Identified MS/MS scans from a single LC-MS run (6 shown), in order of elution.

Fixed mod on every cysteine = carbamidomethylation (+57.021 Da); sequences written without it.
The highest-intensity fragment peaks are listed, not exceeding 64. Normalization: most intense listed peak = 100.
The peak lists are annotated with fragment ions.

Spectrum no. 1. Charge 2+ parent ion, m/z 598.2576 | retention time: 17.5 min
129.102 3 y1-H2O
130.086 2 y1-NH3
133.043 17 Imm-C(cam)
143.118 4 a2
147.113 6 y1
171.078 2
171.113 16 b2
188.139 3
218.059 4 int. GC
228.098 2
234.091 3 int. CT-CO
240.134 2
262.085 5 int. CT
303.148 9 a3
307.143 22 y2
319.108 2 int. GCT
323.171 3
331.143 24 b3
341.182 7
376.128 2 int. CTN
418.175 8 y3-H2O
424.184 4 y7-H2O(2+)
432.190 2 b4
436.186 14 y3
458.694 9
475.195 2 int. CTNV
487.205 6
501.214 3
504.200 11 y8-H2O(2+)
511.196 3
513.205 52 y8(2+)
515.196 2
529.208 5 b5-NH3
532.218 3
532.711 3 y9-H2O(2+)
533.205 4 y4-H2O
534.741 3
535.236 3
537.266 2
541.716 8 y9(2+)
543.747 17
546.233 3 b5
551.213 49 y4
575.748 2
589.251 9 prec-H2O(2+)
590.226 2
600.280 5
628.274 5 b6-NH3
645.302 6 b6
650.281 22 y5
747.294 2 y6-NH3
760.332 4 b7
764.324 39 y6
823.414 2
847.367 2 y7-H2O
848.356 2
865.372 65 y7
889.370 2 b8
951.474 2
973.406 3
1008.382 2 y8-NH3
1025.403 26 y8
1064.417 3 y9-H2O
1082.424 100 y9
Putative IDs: {"IGCTNVDECK": "99%"}
Precursor mass error: -0.2 ppm
Intensity explained: 87%
Backbone bonds with an ion: 9 of 9

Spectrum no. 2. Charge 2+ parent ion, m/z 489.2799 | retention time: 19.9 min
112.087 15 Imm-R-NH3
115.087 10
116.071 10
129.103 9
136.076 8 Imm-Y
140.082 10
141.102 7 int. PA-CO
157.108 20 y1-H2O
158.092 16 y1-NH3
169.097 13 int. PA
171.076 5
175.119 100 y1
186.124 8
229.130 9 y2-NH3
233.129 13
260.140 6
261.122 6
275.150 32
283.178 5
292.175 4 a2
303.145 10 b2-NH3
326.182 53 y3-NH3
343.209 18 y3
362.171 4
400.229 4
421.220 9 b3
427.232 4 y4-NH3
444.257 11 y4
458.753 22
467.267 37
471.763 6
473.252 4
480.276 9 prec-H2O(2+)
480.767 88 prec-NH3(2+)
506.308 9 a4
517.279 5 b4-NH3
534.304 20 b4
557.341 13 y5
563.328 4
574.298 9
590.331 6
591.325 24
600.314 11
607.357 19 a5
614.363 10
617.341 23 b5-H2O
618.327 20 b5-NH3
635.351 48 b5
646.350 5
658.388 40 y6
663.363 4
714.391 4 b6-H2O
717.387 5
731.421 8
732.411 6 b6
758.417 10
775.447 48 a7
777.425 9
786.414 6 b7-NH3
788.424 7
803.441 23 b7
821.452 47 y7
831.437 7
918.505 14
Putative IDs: {"RYTLTPAR": "99%"}
Precursor mass error: -0.2 ppm
Intensity explained: 69%
Backbone bonds with an ion: 7 of 7

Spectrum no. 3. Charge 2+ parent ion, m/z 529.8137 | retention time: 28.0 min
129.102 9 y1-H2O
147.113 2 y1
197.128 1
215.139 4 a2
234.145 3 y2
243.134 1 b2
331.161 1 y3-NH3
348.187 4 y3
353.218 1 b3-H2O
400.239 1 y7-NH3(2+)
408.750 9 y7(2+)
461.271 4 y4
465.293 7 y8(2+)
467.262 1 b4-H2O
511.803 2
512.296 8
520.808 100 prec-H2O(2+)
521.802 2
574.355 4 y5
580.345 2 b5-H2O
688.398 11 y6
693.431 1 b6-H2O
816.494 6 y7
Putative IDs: {"ELKNLLNSK": "99%"}
Precursor mass error: -0.3 ppm
Intensity explained: 93%
Backbone bonds with an ion: 8 of 8

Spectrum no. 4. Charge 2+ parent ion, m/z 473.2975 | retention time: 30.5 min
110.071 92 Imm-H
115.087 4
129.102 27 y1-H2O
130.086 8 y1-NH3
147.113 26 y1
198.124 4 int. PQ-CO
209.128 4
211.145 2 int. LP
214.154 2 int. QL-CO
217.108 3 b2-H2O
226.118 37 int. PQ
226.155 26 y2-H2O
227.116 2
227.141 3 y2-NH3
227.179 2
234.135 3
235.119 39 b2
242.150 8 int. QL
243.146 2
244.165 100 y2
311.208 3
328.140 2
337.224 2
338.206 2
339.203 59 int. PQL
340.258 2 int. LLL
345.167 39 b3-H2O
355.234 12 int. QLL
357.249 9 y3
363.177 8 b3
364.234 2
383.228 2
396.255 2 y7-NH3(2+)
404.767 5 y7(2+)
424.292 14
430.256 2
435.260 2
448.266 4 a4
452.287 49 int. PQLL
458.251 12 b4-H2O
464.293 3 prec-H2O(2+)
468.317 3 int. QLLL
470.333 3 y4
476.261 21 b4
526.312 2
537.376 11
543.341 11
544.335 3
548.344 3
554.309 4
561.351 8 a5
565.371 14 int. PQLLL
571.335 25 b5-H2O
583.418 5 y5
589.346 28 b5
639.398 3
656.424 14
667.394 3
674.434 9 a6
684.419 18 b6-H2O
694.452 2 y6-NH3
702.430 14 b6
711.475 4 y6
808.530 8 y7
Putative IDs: {"HPQLLLPK": "99%"}
Precursor mass error: -0.3 ppm
Intensity explained: 88%
Backbone bonds with an ion: 7 of 7

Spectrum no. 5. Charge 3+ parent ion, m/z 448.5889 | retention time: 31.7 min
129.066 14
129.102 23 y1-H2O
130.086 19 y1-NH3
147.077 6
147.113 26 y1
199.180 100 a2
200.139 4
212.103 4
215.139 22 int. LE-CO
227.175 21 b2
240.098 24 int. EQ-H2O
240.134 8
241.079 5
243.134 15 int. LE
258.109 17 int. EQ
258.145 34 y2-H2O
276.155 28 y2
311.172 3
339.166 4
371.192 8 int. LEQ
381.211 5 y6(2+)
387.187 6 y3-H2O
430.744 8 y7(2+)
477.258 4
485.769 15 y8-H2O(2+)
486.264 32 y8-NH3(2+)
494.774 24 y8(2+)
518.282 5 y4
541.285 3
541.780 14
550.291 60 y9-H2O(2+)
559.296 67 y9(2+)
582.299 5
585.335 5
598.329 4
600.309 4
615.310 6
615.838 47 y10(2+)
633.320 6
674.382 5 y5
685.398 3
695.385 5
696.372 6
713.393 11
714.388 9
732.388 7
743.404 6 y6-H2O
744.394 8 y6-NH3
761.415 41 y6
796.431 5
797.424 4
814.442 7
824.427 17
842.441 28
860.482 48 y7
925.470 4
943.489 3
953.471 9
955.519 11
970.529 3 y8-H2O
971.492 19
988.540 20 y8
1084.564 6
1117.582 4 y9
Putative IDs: {"LLEQVSRLEEK": "99%"}
Precursor mass error: -0.6 ppm
Intensity explained: 75%
Backbone bonds with an ion: 9 of 10

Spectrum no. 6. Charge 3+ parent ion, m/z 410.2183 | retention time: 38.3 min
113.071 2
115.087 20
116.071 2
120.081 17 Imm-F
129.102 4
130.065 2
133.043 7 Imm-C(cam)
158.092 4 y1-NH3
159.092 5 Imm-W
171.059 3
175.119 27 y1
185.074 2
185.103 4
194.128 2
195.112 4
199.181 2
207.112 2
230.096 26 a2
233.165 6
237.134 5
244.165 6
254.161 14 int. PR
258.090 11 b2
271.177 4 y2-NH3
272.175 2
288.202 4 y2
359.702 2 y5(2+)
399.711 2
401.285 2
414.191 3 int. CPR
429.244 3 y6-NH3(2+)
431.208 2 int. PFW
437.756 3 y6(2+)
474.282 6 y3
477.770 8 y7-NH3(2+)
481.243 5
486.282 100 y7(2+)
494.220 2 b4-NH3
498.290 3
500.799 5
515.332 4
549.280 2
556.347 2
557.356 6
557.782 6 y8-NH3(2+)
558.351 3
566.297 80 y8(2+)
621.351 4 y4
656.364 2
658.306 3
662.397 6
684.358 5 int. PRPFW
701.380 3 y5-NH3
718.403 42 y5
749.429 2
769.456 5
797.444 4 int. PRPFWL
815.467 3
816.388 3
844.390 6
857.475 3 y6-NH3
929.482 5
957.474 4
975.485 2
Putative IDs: {"PCPRPFWLR": "99%"}
Precursor mass error: -0.4 ppm
Intensity explained: 73%
Backbone bonds with an ion: 8 of 8

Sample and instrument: Sample conditions: run type: standard. The method of fragmentation was HCD. The sample consists of synthetic peptides.